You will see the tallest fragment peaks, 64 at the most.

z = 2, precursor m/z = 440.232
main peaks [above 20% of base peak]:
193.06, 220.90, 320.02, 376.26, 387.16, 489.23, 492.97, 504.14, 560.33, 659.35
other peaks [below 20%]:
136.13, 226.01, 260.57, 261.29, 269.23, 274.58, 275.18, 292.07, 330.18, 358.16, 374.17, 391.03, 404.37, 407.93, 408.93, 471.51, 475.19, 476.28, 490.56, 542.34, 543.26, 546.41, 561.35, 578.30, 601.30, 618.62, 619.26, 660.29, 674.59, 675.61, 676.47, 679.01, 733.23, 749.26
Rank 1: GYVALDNK (almost certain, 99%)
Modifications: none
Formula: C39H62N10O13
Monoisotopic mass: 878.4498 Da
Protein: DNA topoisomerase 1 (topA, P39814)
Position in protein: 491-498
Taxon: Bacillus subtilis
Precursor neutral mass: 878.449 Da
Matched peaks: 136.13 (immonium Y), 193.06 (a2), 220.90 (b2), 261.29 (y2), 292.07 (a3), 320.02 (b3), 330.18 (y6^2), 358.16 (y3-H2O), 374.17 (b4-NH3), 376.26 (y3), 391.03 (b4), 476.28 (a5), 489.23 (y4), 504.14 (b5), 542.34 (y5-H2O), 560.33 (y5), 561.35 (y5+i), 619.26 (b6), 659.35 (y6), 660.29 (y6+i)

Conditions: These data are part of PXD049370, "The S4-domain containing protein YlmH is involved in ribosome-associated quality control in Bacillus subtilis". Species sampled: Bacillus subtilis subsp. subtilis str. 168. Recorded for this sample: strain: 168; material: cells; medium: LB; extract: anti-FLAG affinity pull-down, in-gel tryptic digest. Protease used: trypsin. Measured on Q Exactive Plus. Fragment m/z values are accurate only to about 0.5.